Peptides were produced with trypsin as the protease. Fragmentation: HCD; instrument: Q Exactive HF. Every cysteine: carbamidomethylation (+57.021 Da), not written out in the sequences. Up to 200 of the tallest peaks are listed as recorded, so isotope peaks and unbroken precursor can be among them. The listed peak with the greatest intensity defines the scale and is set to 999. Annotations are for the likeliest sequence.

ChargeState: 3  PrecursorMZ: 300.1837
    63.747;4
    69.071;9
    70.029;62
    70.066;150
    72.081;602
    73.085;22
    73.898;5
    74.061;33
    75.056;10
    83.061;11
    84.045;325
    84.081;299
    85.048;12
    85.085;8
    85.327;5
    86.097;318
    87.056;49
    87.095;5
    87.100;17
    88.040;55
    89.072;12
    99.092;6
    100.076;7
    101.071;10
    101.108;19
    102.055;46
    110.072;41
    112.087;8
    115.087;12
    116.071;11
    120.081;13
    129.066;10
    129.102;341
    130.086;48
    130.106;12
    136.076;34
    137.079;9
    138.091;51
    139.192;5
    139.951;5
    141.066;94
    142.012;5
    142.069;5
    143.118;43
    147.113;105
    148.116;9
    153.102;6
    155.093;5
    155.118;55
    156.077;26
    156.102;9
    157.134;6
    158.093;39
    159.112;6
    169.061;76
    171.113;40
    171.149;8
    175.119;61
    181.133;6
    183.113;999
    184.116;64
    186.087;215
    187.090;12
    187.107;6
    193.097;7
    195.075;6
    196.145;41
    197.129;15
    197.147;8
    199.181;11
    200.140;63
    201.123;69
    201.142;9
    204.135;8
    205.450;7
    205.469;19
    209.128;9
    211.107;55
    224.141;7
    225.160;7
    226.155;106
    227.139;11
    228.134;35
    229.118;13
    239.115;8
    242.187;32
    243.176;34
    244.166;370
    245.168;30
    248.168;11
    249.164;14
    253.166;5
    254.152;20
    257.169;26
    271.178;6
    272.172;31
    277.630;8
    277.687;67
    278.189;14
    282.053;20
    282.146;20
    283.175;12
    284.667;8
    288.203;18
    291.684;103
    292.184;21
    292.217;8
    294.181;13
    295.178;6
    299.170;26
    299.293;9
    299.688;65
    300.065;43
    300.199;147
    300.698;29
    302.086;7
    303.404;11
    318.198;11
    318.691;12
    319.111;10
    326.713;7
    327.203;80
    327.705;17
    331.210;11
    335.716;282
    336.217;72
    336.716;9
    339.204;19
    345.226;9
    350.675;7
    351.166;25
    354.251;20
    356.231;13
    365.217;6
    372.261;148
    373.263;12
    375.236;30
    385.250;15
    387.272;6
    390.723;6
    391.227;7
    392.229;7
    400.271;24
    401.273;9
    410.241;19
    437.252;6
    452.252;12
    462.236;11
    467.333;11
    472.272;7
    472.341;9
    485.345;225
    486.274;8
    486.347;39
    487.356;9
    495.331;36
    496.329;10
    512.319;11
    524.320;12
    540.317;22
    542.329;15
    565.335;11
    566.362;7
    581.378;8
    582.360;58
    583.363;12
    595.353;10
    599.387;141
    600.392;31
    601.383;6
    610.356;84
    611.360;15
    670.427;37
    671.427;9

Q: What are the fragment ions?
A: 72.081: immonium V; 244.166: y2; 129.102: y1-H2O; 84.045: immonium E-H2O; 86.097: immonium L/I; 84.081: immonium K-NH3; 335.716: y6 2+; 485.345: y4; 186.087: internal-AN; 70.066: immonium P; 372.261: y3; 599.387: y5; 226.155: y2-H2O; 147.113: y1; 291.684: y5-NH3 2+; 327.203: y6-NH3 2+; 336.217: y6 2+ 13C; 201.123: a2; 200.140: internal-NL-CO; 582.360: y5-NH3; 211.107: b2-H2O; 87.056: immonium N; 130.086: y1-NH3; 102.055: a1; 143.118: internal-VA-CO; 171.113: internal-VA; 486.347: y4 13C; 158.093: internal-AN-CO; 670.427: y6; 228.134: internal-NL; 243.176: y4 2+; 74.061: y1 2+; 242.187: internal-LK; 600.392: y5 13C; 245.168: y2 13C; 257.169: y7 3+; 299.170: internal-ANL; 73.085: immonium V 13C; 292.184: y5-NH3 2+ 13C; 282.146: b3-H2O; 354.251: y3-H2O; 101.108: immonium K; 87.100: immonium L/I 13C; 327.705: y6-NH3 2+ 13C; 385.250: y7 2+; 356.231: internal-NLK; 294.181: prec-H2O 3+; 229.118: b2; 583.363: y5-NH3 13C; 85.048: immonium E-H2O 13C; 187.090: internal-AN 13C; 373.263: y3 13C; 130.106: y1-H2O 13C; 227.139: y2-NH3; 467.333: y4-H2O; 201.142: internal-NL-CO 13C; 336.716: y6 2+ 13C2; 148.116: y1 13C; 671.427: y6 13C; 85.085: immonium K-NH3 13C

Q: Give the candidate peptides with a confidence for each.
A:
1. EVANLKPK: secure